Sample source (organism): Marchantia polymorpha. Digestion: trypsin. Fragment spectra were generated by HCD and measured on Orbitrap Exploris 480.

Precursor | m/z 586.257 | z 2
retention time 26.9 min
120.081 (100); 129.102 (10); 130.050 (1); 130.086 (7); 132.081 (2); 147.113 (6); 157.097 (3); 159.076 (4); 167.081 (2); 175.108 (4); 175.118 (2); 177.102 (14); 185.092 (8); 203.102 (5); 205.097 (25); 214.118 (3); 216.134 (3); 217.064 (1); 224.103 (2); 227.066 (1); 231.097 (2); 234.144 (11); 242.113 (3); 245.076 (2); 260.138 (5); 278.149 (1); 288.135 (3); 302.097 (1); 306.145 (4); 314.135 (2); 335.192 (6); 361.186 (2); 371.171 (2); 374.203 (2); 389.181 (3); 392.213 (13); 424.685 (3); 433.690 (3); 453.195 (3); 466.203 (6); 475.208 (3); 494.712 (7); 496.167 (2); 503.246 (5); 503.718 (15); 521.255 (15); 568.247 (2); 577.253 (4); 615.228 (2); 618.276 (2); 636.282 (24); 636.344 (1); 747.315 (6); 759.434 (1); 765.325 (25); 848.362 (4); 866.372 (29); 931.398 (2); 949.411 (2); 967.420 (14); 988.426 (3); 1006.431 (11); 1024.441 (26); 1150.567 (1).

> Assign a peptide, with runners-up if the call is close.
FGTTEDEGTSK
Match confidence: near certain, 99%

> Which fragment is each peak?
147.113 y1, 234.144 y2, 335.192 y3, 392.213 y4, 521.255 y5, 636.282 y6, 765.325 y7, 866.372 y8, 433.690 y8(2+), 967.420 y9, 1024.441 y10, 205.097 b2, 306.145 b3, 129.102 y1-18, 130.086 y1-17, 216.134 y2-18, 374.203 y4-18, 503.246 y5-18, 618.276 y6-18, 747.315 y7-18, 848.362 y8-18, 424.685 y8-18(2+), 949.411 y9-18, 475.208 y9-18(2+), 1006.431 y10-18, 503.718 y10-18(2+), 288.135 b3-18, 389.181 b4-18, 177.102 a2, 278.149 a3, 577.253 p-18(2+), 159.076 int. GT, 175.108 int. TT-28, 185.092 int. TT-18, 203.102 int. TT, 227.066 int. ED-18, 231.097 int. TE, 245.076 int. ED, 302.097 int. DEG, 120.081 F immonium

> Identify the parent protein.
DNA-repair protein Xrcc1 N-terminal domain-containing protein (Mp_5g13240, A0AAF6BHW3), residues 676 to 686; the same sequence is also encoded elsewhere (other genes: 1).

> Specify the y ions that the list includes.
y1, y2, y3, y4, y5, y6, y7, y8, y9 and y10.

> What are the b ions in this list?
b2 and b3.